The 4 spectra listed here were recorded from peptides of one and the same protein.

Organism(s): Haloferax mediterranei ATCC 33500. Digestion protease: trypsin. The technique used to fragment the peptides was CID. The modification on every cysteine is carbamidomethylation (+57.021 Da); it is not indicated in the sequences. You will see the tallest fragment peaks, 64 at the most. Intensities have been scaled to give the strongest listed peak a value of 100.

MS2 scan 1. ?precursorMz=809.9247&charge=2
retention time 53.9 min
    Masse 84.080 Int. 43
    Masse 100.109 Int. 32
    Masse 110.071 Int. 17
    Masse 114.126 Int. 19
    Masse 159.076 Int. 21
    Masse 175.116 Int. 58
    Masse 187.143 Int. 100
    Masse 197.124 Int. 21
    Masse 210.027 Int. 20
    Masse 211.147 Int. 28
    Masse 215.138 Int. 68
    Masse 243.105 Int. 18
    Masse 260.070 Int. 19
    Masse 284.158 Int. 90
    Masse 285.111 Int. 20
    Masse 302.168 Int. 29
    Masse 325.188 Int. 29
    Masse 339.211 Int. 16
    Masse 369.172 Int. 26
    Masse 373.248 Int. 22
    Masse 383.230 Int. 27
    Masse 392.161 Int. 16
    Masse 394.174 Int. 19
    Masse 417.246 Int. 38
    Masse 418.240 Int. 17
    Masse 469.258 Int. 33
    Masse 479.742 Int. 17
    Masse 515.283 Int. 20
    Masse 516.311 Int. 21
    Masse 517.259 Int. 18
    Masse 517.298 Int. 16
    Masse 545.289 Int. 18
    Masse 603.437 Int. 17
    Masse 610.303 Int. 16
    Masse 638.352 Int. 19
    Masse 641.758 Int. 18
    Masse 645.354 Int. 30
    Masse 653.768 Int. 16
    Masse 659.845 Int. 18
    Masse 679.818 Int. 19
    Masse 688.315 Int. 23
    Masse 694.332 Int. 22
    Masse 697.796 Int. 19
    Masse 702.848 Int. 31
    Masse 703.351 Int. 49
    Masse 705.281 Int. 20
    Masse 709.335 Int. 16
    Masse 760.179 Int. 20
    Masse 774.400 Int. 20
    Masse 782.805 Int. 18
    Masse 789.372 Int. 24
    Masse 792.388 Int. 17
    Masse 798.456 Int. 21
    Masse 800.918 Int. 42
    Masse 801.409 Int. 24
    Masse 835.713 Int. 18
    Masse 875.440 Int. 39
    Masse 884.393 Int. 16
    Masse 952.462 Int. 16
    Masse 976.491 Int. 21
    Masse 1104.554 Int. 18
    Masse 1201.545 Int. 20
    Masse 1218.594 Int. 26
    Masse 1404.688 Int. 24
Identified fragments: 175.116 -> y1, 417.246 -> y3, 516.311 -> y4, 645.354 -> y5, 774.400 -> y6, 875.440 -> y7, 976.491 -> y8, 1104.554 -> y9, 1218.594 -> y10, 1404.688 -> y12, 702.848 -> y12++, 215.138 -> b2, 302.168 -> b3, 515.283 -> b5, 479.742 -> y8-H2O++, 694.332 -> y12-NH3++, 284.158 -> b3-H2O, 383.230 -> b4-H2O, 187.143 -> a2, 800.918 -> prec-H2O++, 801.409 -> prec-NH3++, 703.351 -> y12++ isotope
Putative peptide: TISVNQTTEEVELR [firm]

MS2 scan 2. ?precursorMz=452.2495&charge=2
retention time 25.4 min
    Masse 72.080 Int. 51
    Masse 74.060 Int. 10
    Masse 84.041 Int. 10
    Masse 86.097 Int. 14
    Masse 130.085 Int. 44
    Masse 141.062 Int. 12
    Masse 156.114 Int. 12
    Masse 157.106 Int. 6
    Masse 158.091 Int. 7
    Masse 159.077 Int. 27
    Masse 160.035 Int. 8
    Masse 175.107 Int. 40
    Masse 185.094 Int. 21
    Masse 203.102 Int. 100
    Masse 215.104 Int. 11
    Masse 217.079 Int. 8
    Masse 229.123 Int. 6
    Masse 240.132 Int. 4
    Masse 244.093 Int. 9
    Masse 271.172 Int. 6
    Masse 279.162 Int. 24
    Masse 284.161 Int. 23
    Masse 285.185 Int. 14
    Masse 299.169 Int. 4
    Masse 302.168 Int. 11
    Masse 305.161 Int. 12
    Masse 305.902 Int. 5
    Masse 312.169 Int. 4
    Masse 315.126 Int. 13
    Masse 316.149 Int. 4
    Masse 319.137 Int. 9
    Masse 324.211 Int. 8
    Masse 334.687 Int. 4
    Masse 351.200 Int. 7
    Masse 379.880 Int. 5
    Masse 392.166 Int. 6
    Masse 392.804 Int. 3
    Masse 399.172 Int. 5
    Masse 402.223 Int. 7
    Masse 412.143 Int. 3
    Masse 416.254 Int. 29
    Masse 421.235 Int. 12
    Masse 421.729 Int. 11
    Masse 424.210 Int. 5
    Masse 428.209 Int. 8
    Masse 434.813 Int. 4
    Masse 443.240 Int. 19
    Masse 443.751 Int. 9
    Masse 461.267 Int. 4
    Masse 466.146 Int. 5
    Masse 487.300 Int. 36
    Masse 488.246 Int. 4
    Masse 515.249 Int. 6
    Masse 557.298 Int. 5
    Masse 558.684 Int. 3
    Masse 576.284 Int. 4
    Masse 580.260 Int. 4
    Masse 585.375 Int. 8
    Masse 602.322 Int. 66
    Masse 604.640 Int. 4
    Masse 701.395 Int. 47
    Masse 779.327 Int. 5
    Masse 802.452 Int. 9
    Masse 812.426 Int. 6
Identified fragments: 416.254 -> y4, 487.300 -> y5, 602.322 -> y6, 701.395 -> y7, 351.200 -> y7++, 802.452 -> y8, 203.102 -> b2, 302.168 -> b3, 158.091 -> y1-NH3, 271.172 -> y2-NH3, 185.094 -> b2-H2O, 284.161 -> b3-H2O, 74.060 -> a1, 175.107 -> a2, 443.240 -> prec-H2O++, 215.104 -> int VD, 244.093 -> int DAG, 316.149 -> int TVD, 72.080 -> immonium V, 86.097 -> immonium L/I
Putative peptide: TTVDAGAIR [firm]

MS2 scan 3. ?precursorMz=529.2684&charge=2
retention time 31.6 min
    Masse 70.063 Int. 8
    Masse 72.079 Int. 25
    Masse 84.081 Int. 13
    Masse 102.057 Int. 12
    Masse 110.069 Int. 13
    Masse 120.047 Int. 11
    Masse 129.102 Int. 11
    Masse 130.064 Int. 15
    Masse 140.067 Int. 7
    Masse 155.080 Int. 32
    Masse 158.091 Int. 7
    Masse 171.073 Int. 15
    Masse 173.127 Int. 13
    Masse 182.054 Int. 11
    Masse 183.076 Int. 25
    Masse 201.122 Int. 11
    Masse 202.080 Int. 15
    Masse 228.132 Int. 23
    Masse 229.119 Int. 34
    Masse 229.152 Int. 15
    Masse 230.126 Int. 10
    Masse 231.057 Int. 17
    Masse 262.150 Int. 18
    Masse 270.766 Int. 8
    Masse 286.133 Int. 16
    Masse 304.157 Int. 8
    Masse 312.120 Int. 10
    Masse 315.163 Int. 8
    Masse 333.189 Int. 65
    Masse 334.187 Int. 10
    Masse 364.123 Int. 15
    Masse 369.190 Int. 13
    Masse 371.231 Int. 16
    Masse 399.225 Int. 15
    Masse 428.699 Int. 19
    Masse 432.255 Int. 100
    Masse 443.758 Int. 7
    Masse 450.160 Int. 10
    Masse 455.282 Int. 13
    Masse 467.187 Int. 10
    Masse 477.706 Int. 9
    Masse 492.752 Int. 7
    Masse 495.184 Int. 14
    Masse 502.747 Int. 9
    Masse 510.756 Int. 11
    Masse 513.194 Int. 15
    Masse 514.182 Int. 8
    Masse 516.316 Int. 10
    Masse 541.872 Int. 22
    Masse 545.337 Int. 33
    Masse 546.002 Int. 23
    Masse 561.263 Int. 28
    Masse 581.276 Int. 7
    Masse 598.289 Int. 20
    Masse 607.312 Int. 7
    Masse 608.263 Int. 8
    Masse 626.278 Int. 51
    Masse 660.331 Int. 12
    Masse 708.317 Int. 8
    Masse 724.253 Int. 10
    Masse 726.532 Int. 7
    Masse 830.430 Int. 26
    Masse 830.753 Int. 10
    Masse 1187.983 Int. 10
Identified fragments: 262.150 -> y2, 333.189 -> y3, 432.255 -> y4, 545.337 -> y5, 183.076 -> b2, 312.120 -> b3, 513.194 -> b5, 626.278 -> b6, 158.091 -> y1-NH3, 495.184 -> b5-H2O, 608.263 -> b6-H2O, 708.317 -> b7-NH3, 155.080 -> a2, 371.231 -> int IVAS, 72.079 -> immonium V
Putative peptide: (pyro)-QAESNIVASR [firm]
Looks chimeric with: VEGLVAADER (2+), giving 229.119 -> b2, 399.225 -> b4, 561.263 -> y5, 660.331 -> y6, 830.430 -> y8

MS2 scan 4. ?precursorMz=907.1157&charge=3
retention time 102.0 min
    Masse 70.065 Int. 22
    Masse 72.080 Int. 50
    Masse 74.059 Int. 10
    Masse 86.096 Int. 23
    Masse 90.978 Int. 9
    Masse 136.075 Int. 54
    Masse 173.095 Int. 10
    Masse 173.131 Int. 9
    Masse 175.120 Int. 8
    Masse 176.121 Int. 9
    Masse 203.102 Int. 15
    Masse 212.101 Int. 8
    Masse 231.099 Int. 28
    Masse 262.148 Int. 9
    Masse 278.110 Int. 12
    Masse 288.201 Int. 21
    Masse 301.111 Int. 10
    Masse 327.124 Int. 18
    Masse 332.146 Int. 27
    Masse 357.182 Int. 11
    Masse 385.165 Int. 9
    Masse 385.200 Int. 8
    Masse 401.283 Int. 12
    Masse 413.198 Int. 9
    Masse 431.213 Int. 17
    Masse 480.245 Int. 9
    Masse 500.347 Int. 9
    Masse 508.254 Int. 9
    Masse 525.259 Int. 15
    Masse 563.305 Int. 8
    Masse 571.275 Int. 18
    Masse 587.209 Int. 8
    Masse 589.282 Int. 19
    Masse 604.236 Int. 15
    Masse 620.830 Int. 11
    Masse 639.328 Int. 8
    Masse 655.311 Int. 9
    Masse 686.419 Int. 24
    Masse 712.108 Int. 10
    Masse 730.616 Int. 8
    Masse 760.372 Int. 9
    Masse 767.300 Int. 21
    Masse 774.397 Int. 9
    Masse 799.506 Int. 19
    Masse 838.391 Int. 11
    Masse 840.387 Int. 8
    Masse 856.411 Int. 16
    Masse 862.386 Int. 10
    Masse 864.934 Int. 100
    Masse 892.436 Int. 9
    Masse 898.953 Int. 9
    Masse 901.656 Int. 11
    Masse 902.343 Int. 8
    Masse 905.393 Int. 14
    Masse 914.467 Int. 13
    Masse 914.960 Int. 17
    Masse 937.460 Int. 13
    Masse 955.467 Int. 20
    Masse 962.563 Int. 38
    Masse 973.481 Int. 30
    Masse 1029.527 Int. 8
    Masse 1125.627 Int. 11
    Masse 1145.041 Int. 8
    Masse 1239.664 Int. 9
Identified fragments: 175.120 -> y1, 288.201 -> y2, 401.283 -> y3, 500.347 -> y4, 686.419 -> y6, 799.506 -> y7, 962.563 -> y8, 1125.627 -> y9, 1239.664 -> y10, 864.934 -> y14++, 914.467 -> y15++, 231.099 -> b2, 332.146 -> b3, 431.213 -> b4, 589.282 -> b6, 892.436 -> b9, 856.411 -> y14-NH3++, 413.198 -> b4-H2O, 571.275 -> b6-H2O, 973.481 -> b10-H2O, 74.059 -> a1, 203.102 -> a2, 212.101 -> int PN, 604.236 -> int YNYY, 767.300 -> int PNDYNY, 70.065 -> immonium P, 72.080 -> immonium V, 86.096 -> immonium L/I, 136.075 -> immonium Y
Putative peptide: TETVSATTTVPNDYNYYIDAVLLR [good]

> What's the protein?
PGF-CTERM sorting domain-containing protein (HFX_2555, I3R7M6).

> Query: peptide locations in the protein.
QAESNIVASR (208-217), TTVDAGAIR (218-226), TETVSATTTVPNDYNYYIDAVLLR (230-253), TISVNQTTEEVELR (272-285).

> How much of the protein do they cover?
The coverage comes to 57 of 336 residues, or 17%.